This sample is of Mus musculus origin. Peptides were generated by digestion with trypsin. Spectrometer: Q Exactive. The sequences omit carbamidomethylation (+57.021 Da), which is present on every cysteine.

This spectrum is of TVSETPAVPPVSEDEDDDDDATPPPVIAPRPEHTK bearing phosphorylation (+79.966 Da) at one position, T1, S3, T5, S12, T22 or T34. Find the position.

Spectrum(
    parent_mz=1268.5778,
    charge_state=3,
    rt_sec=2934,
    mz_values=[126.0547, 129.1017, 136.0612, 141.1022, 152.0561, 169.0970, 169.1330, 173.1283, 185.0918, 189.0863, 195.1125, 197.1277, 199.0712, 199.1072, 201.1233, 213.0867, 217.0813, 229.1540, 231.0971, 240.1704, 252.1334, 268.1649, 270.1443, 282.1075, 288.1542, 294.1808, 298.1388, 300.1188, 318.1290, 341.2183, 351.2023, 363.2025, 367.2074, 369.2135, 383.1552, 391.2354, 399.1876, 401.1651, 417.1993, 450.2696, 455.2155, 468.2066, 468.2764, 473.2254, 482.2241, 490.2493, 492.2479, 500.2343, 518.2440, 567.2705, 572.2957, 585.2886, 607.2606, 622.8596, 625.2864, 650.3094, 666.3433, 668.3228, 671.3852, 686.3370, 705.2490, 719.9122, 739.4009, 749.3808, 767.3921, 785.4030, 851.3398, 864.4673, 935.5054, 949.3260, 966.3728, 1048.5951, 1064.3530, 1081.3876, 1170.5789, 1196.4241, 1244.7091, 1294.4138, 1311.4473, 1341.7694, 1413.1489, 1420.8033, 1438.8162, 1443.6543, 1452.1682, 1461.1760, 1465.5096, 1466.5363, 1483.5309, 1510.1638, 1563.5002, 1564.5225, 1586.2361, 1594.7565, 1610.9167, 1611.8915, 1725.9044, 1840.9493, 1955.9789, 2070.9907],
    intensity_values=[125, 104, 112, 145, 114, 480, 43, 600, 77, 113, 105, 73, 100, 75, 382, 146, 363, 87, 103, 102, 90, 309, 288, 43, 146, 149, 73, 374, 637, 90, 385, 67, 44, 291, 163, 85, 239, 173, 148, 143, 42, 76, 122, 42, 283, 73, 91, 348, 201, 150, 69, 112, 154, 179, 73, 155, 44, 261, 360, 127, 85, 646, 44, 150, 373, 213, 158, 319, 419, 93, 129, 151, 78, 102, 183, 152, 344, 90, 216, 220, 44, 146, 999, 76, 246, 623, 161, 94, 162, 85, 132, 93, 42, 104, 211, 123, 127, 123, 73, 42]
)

Judged by b5 at 518.2440, b7 at 686.3370 and b8 at 785.4030, the fit is to S12 and not to T5. S12, not S3, is consistent with b4 at 417.1993, b5 at 518.2440 and b8 at 785.4030. y17 at 1840.9493, y18 at 1955.9789 and y19 at 2070.9907: consistent with S12, not with T22. It sits on S12: TVSETPAVPPVS(ph)EDEDDDDDATPPPVIAPRPEHTK.

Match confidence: very strong, 99%
Fragment annotation:
129.1017 → y1-H2O
141.1022 → int PA-CO
169.0970 → int PA
169.1330 → int VP-CO
173.1283 → a2
189.0863 → int SE-CO
195.1125 → int PP
197.1277 → int VP
199.0712 → int SE-H2O
199.1072 → int TP
201.1233 → b2
213.0867 → int ET-H2O
217.0813 → int SE
231.0971 → int ET
268.1649 → int PAV
270.1443 → b3-H2O
288.1542 → b3
294.1808 → int VPP
300.1188 → int SET-H2O
318.1290 → int SET
367.2074 → y3-H2O
369.2135 → int TPAV
391.2354 → int PPPV
399.1876 → b4-H2O
417.1993 → b4
490.2493 → a5
500.2343 → b5-H2O
518.2440 → b5
622.8596 → y11++
668.3228 → b7-H2O
671.3852 → y12++
686.3370 → b7
705.2490 → int PPVS(ph)ED
719.9122 → y13++
767.3921 → b8-H2O
785.4030 → b8
864.4673 → y7
935.5054 → y8
1048.5951 → y9
1244.7091 → y11
1341.7694 → y12
1420.8033 → y13-H2O
1438.8162 → y13
1461.1760 → y27-H3PO4++
1510.1638 → y27++
1594.7565 → y30-H3PO4++
1840.9493 → y17
1955.9789 → y18
2070.9907 → y19